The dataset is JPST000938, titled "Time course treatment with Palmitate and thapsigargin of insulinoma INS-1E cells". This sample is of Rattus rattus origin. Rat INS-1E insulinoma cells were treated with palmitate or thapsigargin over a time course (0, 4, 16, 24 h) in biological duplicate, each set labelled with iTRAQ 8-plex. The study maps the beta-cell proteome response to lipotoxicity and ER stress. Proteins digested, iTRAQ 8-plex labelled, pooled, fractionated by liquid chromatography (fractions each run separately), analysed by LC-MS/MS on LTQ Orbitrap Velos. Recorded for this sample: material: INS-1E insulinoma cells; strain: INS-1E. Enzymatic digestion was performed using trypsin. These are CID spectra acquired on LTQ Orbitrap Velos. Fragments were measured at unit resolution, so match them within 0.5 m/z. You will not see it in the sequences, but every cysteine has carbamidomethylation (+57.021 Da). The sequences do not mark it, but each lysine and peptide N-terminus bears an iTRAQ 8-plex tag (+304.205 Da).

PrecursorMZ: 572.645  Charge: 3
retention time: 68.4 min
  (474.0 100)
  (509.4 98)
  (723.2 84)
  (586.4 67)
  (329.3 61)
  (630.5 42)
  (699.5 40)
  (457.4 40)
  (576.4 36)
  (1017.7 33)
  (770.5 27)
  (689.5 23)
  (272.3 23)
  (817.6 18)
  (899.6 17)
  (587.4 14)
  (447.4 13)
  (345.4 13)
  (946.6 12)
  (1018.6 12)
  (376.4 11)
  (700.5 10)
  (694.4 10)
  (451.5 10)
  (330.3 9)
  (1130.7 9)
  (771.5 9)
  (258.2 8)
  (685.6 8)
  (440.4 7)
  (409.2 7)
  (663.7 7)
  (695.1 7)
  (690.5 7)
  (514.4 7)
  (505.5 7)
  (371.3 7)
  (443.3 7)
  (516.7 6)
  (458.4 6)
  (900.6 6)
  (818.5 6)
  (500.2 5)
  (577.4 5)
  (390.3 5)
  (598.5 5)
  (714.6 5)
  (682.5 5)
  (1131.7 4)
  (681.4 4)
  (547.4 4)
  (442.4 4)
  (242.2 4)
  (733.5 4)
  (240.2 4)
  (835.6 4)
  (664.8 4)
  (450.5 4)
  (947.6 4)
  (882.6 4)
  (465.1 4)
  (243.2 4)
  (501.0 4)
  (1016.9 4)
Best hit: AAELQEALEQGPR - 99%
PTMs: only the fixed ones
Neutral mass: 1714.913 Da
Assignments:
mz,ion
474.0,b6++
509.4,b7++
723.2,b11++
586.4,y5+
329.3,y3+
630.5,b9++
699.5,y6+
457.4,y4+
576.4,b3+
1017.7,b7+
770.5,y7+
689.5,b4+
272.3,y2+
817.6,b5+
899.6,y8+
587.4,y5+ 13C
447.4,b2+
345.4,b4++
946.6,b6+
1018.6,b7+ 13C
376.4,b1+
700.5,y6+ 13C
694.4,b10++
1130.7,b8+
690.5,b4+ 13C
514.4,y9++
458.4,y4+ 13C
900.6,y8+ 13C
818.5,b5+ 13C
577.4,b3+ 13C
682.5,y6-NH3+
1131.7,b8+ 13C
681.4,y6-H2O+
450.5,y8++
947.6,b6+ 13C